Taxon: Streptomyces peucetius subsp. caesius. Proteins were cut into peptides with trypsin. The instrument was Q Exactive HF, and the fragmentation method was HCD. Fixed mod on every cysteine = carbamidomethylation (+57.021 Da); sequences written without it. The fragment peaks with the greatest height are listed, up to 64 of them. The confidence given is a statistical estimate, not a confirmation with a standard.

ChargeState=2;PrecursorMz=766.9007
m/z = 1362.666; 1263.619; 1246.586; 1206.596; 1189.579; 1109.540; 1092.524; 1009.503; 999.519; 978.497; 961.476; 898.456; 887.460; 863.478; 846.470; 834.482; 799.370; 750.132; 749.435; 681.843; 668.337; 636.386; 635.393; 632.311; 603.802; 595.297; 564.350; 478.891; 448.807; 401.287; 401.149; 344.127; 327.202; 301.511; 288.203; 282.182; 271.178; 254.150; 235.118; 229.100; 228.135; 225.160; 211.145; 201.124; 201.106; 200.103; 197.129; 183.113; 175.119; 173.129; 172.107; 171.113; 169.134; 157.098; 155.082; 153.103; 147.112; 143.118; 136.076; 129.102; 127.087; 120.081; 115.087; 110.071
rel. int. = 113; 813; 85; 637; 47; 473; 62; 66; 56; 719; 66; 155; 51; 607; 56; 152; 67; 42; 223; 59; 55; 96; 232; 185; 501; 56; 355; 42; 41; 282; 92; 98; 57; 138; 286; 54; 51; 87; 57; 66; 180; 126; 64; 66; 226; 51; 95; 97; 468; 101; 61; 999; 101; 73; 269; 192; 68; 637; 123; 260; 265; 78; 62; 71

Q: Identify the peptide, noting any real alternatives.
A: VAVGPMDNNAYLLR, 99%

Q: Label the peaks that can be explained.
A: {"175.12": "y1 +R", "288.20": "y2 +L", "401.29": "y3 +L", "564.35": "y4 +Y", "635.39": "y5 +A", "749.44": "y6 +N", "863.48": "y7 +N", "978.50": "y8 +D", "1109.54": "y9 +M", "1206.60": "y10 +P", "603.80": "y10^2+", "1263.62": "y11 +G", "632.31": "y11^2+", "681.84": "y12^2+ +V", "171.11": "b2 +VA", "327.20": "b4 +VG", "271.18": "y2-NH3", "961.48": "y8-NH3", "1092.52": "y9-NH3", "1189.58": "y10-NH3", "1246.59": "y11-NH3", "153.10": "b2-H2O", "143.12": "a2", "127.09": "internal GP-CO", "129.10": "internal VG-CO", "155.08": "internal GP", "157.10": "internal VG", "201.11": "internal PM-CO", "228.14": "internal AVG", "229.10": "internal PM", "254.15": "internal VGP", "344.13": "internal PMD", "401.15": "internal GPMD", "136.08": "immonium Y"}

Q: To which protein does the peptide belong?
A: MBL fold metallo-hydrolase (OGH68_08480, A0ABY6I447), residues 26 to 39.

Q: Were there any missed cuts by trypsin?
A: No.

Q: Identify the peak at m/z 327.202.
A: m/z 327.202 = b4; the first 4 residues (VAVG), charge 1+.